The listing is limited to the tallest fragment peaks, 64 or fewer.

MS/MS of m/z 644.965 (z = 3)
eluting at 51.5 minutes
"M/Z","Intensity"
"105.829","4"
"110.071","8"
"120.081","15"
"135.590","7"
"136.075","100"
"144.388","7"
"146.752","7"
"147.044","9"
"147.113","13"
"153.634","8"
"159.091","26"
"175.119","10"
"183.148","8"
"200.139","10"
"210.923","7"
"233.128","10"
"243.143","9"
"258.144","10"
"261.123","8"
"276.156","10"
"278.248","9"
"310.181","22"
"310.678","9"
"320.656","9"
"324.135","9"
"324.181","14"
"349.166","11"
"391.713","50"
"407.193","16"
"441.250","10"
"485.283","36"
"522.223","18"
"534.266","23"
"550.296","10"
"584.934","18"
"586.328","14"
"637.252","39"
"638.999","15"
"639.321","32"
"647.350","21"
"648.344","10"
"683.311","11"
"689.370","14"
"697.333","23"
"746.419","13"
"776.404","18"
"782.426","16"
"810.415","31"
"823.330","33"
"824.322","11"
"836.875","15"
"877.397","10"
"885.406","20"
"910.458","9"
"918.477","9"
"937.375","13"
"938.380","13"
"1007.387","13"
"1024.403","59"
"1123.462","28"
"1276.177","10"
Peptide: YPIEHGIVSNWDDMEK
Confidence: confident, 99%
Alternatives: n/a
PTMs: none | Formula: C86H125N21O28S | Calculated monoisotopic mass: 1931.8724 Da | Observed mass: 1931.873 Da | Order not fixed by the main ion series: I3-H5
Fragment annotation: 110.071 H immonium | 136.075 Y immonium | 147.113 y1 | 159.091 W immonium | 233.128 a2 | 258.144 y2-H2O | 261.123 b2 | 276.156 y2 | 320.656 b5 2+ | 349.166 b6 2+ | 407.193 y3 | 522.223 y4 | 534.266 int(PIEHG) | 637.252 y5 | 647.350 int(PIEHGI) | 697.333 b6 | 810.415 b7 | 823.330 y6 | 836.875 y14 2+ | 885.406 y15 2+ | 937.375 y7 | 938.380 y7 iso1 | 1007.387 y8-NH3 | 1024.403 y8 | 1123.462 y9

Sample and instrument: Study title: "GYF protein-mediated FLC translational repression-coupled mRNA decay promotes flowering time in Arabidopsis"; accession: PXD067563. Sample: Arabidopsis thaliana. Sample conditions: material: seedlings; time: 1 week old; genotype: gyf-1 complemented with pGYF1-GYF1-GFP; treatment: GFP-Trap pull-down; extract: GFP-Trap immunoprecipitate, on-bead digest. The sample was digested using trypsin. The mass spectrometer used was Orbitrap Eclipse, with HCD as the fragmentation method.